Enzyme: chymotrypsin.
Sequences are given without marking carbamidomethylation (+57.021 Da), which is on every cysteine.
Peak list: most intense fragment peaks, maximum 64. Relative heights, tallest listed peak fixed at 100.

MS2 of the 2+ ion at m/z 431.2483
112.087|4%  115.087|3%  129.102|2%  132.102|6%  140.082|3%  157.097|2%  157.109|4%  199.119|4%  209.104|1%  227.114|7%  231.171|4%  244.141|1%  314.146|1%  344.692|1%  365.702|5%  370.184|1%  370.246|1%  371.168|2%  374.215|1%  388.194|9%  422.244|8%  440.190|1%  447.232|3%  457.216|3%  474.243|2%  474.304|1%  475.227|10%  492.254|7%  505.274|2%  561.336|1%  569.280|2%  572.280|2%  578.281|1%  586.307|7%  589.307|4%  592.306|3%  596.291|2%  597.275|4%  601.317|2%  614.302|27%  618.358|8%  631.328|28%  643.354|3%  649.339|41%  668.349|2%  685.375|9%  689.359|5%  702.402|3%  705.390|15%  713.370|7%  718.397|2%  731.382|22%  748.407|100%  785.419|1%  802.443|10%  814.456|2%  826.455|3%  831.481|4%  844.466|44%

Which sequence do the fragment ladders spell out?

The precursor sits at m/z 431.2483 with charge 2+, so the neutral mass is 860.482 Da.

Stepping through the y ions from the C-terminus, beginning from water plus a proton (19.018):
y1 132.102: +113.084 = L/I
y2 231.171: +99.069 = V
y4 474.304: +243.133 = a gap (could be D + K, or R + S, in either order)
y5 561.336: +87.032 = S
y6 618.358: +57.022 = G
y7 705.390: +87.032 = S
From the final y ion to the full peptide (MH+): 156.10 = R

b ions in order from the N-terminus, measured from a proton (1.007):
b2 244.141: +243.134 = a gap (could be D + K, or R + S, in either order)
b4 388.194: +144.053 = a gap (could be G + S, in either order)
b5 475.227: +87.033 = S
b6 631.328: +156.101 = R
(MH+ - H2O) less the final b ion: 212.15 = a gap (could be L/I + V, in either order)

The matched sequence, RSGSSRVL, has a theoretical mass of 860.483 Da. These steps cannot tell L from I.

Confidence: 99%
Annotated peaks: imm(R-NH3) 112.087 | y1 132.102 | b2-NH3 227.114 | y2 231.171 | b2 244.141 | b7(2+) 365.702 | b4-H2O 370.184 | y3-NH3 370.246 | b4-NH3 371.168 | b4 388.194 | precursor-H2O(2+) 422.244 | a5 447.232 | b5-H2O 457.216 | y4 474.304 | b5 475.227 | y5 561.336 | b6-NH3 614.302 | y6 618.358 | b6 631.328 | y7 705.390 | b7-NH3 713.370